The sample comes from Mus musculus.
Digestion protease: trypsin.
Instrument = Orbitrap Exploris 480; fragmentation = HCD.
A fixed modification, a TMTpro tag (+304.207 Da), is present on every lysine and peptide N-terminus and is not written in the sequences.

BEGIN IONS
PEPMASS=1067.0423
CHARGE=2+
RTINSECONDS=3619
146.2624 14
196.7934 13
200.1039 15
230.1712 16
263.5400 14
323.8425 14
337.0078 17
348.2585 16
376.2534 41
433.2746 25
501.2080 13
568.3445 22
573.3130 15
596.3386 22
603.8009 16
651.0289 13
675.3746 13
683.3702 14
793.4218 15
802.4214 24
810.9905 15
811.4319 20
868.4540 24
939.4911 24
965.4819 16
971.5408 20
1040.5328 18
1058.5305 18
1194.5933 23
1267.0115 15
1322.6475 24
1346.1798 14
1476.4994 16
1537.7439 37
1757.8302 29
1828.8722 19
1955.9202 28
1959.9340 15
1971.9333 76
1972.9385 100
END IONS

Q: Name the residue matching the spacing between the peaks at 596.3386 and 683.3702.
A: Spacing 87.0316 -> serine (S), residue mass 87.0320.

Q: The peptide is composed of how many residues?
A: 17 residues long.

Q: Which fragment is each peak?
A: 573.3130 = y(5)+, 802.4214 = y(7)+ +TQ, 965.4819 = y(8)+ +Y, 1194.5933 = y(10)+ +TQ, 1322.6475 = y(12)+ +GA, 1537.7439 = y(14)+ +SQ, 1757.8302 = y(16)+ +GY, 376.2534 = b(1)+ +A, 433.2746 = b(2)+ +G, 596.3386 = b(3)+ +Y, 683.3702 = b(4)+ +S, 811.4319 = b(5)+ +Q, 868.4540 = b(6)+ +G, 939.4911 = b(7)+ +A, 1040.5328 = b(8)+ +T, 793.4218 = b(5)-H2O+, 348.2585 = a(1)+, 568.3445 = a(3)+, 1058.5305 = precursor-NH3++, 200.1039 = int. QA

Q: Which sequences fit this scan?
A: AGYSQGATQYTQAQQAR
Probability: 99%

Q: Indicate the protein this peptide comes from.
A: Zinc finger RNA-binding protein (Zfr, O88532), residues 192 to 208.

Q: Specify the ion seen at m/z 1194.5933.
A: mz=1194.5933; ion=y(10)+; description=the last 10 residues (TQYTQAQQAR), charge 1+